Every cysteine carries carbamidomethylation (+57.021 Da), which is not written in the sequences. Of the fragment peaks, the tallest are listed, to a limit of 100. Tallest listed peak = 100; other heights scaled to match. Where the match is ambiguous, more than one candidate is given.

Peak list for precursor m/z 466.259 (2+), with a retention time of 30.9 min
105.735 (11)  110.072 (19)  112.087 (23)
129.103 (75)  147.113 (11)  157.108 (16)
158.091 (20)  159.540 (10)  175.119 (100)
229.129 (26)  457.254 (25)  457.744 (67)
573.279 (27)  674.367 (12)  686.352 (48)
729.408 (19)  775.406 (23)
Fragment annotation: y1 +R (175.119) | y5 (674.367) | y6 +T (775.406) | b4 (573.279) | b5 +L (686.352) | y1-H2O (157.108) | y1-NH3 (158.091) | y2-NH3 (229.129) | precursor-H2O²⁺ (457.254) | precursor-NH3²⁺ (457.744) | imm R-NH3 (112.087)
What it could be:
#1 RTWELAR | near certain
Share of listed intensity explained: 73% | Bond coverage: 5 of 6 | Protein's organism: Homo sapiens | Measured neutral mass: 930.503 Da | Order not shown by the fragments: W3-E4

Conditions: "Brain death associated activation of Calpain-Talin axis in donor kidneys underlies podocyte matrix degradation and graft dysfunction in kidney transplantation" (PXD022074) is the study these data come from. This one is from Homo sapiens. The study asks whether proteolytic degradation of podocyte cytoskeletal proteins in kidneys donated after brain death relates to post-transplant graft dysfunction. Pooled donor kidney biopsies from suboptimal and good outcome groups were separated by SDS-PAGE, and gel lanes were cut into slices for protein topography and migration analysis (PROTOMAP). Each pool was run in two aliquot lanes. Recorded for this sample: run type: fraction series; material: kidney cortex biopsy, pooled; fraction: gel slice 11. Peptides were generated by digestion with trypsin. Spectra from Q Exactive HF.